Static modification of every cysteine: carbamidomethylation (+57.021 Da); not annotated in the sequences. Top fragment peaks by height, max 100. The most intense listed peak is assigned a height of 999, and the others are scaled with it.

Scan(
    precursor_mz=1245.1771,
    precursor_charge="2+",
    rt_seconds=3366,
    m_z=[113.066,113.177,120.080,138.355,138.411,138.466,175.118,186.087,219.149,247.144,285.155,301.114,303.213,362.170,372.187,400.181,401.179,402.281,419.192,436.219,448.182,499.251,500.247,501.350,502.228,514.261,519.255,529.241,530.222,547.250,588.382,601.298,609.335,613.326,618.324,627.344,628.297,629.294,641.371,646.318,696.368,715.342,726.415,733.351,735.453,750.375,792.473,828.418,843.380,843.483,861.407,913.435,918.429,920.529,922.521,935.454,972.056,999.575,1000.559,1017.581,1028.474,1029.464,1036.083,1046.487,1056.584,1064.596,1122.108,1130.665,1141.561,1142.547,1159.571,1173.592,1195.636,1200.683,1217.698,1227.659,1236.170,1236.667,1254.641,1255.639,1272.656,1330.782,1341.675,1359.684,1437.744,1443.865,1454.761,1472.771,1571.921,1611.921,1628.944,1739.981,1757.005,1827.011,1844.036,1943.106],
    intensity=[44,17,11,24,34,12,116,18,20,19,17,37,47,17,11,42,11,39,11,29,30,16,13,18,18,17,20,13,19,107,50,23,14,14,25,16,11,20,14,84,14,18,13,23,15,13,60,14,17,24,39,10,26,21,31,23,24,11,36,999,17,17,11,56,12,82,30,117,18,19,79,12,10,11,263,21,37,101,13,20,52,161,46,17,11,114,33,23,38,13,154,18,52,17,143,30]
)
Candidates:
1) VFDGQVSQGQLLSIPQGFSVVKR, confident
PTMs: none | Theoretical neutral mass: 2488.3438 Da | Error: -1.7 ppm | Matched intensity: 88% | Backbone bonds with an ion: 22 of 22 | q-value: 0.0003
Peak labels: y9 1017.581; y11 1217.698; y12 1330.782; y15 1628.944; y17 1844.036; y10 1130.665; y1 175.118; y13 1443.865; b5 547.250; precursor-NH3²⁺ 1236.667; b6 646.318; y20²⁺ 1064.596; b11 1159.571; y7 792.473; b10 1046.487; b12 1272.656; y16 1757.005; y5 588.382; y2 303.213; b13-H2O 1341.675; DGQV internal 400.181; y3 402.281; b8 861.407; y14 1571.921; precursor-H2O²⁺ 1236.170; DGQ internal 301.114; y9-NH3 1000.559; b14-H2O 1454.761; y17²⁺ 922.521; FDGQ internal 448.182; y21²⁺ 1122.108; y18 1943.106; b9 918.429; a6 618.324; y18²⁺ 972.056; b7 733.351; b14 1472.771; y8 920.529; b6-NH3 629.294; a2 219.149; b12-NH3 1255.639; a5 519.255; b11-NH3 1142.547; b5-NH3 530.222; b2 247.144; y16-NH3 1739.981; b7-H2O 715.342; y4 501.350; GQ internal 186.087; b11-H2O 1141.561; GQV internal 285.155; b3 362.170; b10-H2O 1028.474; b13 1359.684; y17-NH3 1827.011; b10-NH3 1029.464; y6 735.453; b5-H2O 529.241; b12-H2O 1254.641; y15-NH3 1611.921; imm F 120.080; GQVS internal 372.187; b4 419.192; y9-H2O 999.575; b4-H2O 401.179; y19²⁺ 1036.083; y22²⁺ 1195.636

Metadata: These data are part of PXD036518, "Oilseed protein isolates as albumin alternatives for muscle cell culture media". The sample: organism: Brassica napus; material: rapeseed protein isolate; extract: alkaline extraction, acid precipitation, soluble at pH 7.2, ultrafiltration 3 kDa. The proteins had been digested by trypsin. Fragmentation: HCD; instrument: Orbitrap Exploris 480.